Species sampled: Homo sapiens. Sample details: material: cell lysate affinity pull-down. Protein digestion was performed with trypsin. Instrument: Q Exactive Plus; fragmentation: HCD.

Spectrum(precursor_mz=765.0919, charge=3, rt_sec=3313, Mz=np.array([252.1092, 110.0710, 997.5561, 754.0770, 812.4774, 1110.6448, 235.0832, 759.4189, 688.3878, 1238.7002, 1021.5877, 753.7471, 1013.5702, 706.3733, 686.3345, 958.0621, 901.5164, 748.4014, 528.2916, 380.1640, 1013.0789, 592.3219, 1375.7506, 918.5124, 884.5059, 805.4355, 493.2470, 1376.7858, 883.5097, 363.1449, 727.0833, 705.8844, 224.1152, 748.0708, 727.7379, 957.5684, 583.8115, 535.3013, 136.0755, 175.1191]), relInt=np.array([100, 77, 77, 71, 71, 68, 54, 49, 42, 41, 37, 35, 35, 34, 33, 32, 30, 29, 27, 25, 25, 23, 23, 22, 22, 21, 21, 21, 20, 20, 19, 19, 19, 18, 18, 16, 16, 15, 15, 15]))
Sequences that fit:
1. NHQLNVVIHQLNAPLWQIR, 99%
Modified residues: none; Elemental formula: C104H165N33O26; Precursor error: -2.8 ppm; Explained intensity: 76%; From protein: OTU domain-containing protein 3 (OTUD3, Q5T2D3); Protein's organism: Homo sapiens; Order not shown by the fragments: N5-V6, P14-I18
Fragment matches: [(110.07, "immonium H"), (175.12, "y1"), (224.12, "a2"), (235.08, "b2-NH3"), (252.11, "b2"), (363.14, "b3-NH3"), (380.16, "b3"), (493.25, "b4"), (528.29, "b9²⁺"), (583.81, "b10-NH3²⁺"), (592.32, "b10²⁺"), (688.39, "y11²⁺"), (705.88, "b12²⁺"), (706.37, "b6"), (727.08, "y18³⁺"), (759.42, "p-NH3³⁺"), (805.44, "b7"), (812.48, "y6"), (883.51, "y7"), (884.51, "y7+i"), (918.51, "b8"), (957.57, "y16²⁺"), (958.06, "y16²⁺+i"), (997.56, "y8"), (1013.08, "y17-NH3²⁺"), (1021.59, "y17²⁺"), (1110.64, "y9"), (1238.70, "y10"), (1375.75, "y11")]